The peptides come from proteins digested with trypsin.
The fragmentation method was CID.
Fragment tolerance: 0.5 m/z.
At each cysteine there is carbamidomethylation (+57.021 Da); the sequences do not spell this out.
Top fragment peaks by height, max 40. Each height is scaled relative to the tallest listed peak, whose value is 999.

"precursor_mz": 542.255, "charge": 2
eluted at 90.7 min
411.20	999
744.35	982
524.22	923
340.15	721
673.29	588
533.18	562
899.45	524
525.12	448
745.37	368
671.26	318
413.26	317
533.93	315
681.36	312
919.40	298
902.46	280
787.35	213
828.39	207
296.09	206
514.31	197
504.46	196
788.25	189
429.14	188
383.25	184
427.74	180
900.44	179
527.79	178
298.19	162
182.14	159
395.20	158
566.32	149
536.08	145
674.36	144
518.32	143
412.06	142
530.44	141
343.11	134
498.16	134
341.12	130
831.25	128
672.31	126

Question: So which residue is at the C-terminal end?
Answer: Y, that is, tyrosine.

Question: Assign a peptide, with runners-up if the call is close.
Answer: GLIEEMASAY (secure, 99%)

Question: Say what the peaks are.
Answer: y4 = 411.20 | b7 = 744.35 | b5-H2O = 524.22 | y3 = 340.15 | b6 = 673.29 | precursor-H2O++ = 533.18 | b7 13C = 745.37 | y6 = 671.26 | b4 = 413.26 | b9 = 902.46 | a5 = 514.31 | y1 = 182.14 | b4-H2O = 395.20 | b6 13C = 674.36 | y4 13C = 412.06 | b8 = 831.25 | y6 13C = 672.31

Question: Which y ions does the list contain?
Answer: y1, y3, y4 and y6.

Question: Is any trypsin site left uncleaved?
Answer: Zero missed sites.

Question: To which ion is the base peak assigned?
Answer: The m/z 411.20 peak is y4, meaning the last 4 residues (ASAY), charge 1+.